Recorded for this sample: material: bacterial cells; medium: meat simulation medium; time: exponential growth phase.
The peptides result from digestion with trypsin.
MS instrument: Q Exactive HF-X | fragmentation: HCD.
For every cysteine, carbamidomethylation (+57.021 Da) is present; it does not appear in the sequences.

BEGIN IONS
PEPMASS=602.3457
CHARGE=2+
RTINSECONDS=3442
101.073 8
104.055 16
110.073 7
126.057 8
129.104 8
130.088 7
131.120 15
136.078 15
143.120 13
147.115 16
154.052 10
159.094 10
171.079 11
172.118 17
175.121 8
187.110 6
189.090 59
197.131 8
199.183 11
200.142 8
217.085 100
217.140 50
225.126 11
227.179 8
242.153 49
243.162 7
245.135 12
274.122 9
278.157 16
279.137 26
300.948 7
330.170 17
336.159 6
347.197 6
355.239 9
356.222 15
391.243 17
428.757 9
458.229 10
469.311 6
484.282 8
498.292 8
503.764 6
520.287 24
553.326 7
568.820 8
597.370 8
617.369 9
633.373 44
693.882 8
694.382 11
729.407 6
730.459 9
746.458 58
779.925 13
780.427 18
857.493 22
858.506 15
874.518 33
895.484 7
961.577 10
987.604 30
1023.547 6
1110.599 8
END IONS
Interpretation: SELQIIELMK
Assignment confidence: high, 99%
PTMs: none
Chemical formula: C53H94N12O17S
Bond coverage: 8 of 9
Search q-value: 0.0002
Source protein: Uncharacterized protein (CKN69_13170, A0A2R8A294)
Protein positions: 6-15
Protein's organism: Carnobacterium divergens
Precursor neutral mass: 1202.677 Da
Interpreted peaks:
ion	m/z
y1	147.115
y2	278.157
y3	391.243
y4	520.287
y5	633.373
y6	746.458
y7	874.518
y8	987.604
b2	217.085
b3	330.170
b4	458.229
y1-H2O	129.104
y1-NH3	130.088
y7-NH3	857.493
y7-H2O^2+	428.757
a2	189.090
II-CO internal	199.183
LM-CO internal	217.140
II internal	227.179
LQ internal	242.153
LM internal	245.135
LQI internal	355.239
IIE internal	356.222
IIEL internal	469.311
ELQI internal	484.282
immonium Q	101.073
immonium M	104.055